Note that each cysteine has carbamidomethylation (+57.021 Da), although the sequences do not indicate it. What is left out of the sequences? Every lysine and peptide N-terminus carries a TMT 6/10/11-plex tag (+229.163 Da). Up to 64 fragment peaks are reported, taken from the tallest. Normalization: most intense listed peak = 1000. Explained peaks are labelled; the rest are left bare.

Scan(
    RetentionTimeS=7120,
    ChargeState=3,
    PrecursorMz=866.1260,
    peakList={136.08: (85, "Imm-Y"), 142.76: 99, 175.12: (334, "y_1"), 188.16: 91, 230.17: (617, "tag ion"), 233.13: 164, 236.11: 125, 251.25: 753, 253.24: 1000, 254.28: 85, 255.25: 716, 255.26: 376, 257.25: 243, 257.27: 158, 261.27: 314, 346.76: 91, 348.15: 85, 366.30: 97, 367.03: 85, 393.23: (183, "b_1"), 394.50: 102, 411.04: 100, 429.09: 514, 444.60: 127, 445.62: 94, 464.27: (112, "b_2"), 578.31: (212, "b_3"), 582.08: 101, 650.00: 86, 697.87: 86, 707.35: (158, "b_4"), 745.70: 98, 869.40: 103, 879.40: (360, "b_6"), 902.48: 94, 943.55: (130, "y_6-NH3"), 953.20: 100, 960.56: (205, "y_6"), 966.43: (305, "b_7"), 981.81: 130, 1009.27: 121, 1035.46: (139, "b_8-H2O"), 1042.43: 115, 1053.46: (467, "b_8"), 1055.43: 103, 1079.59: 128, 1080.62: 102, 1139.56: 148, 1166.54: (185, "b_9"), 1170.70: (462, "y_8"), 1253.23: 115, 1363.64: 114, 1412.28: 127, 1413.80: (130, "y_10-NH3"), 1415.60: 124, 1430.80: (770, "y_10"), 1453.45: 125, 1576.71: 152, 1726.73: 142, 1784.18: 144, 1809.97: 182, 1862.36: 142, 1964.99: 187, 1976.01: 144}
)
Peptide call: YANEGDSSLPYPIIADEKR
Confidence: 99%
Modified residues: only the fixed ones; Chemical formula: C110[13C]8H184N26[15N]2O37; Monoisotopic mass: 2595.3586 Da; Share of listed intensity explained: 36%; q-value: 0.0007; Organism: Cyprinodon variegatus; Precursor neutral mass: 2595.356 Da; Specificity: one end was not made by the enzyme

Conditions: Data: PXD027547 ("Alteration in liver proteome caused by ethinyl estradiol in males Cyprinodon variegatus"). Derived from Cyprinodon variegatus. Conditions of this sample: run type: fraction series; material: liver; sex: male; TMT mix: 5 ethinyl estradiol 100 ng/L pools and 5 solvent control (DMSO) pools; time: 7 days exposure. Protease: trypsin. The experiment used LTQ Orbitrap Elite as its mass spectrometer.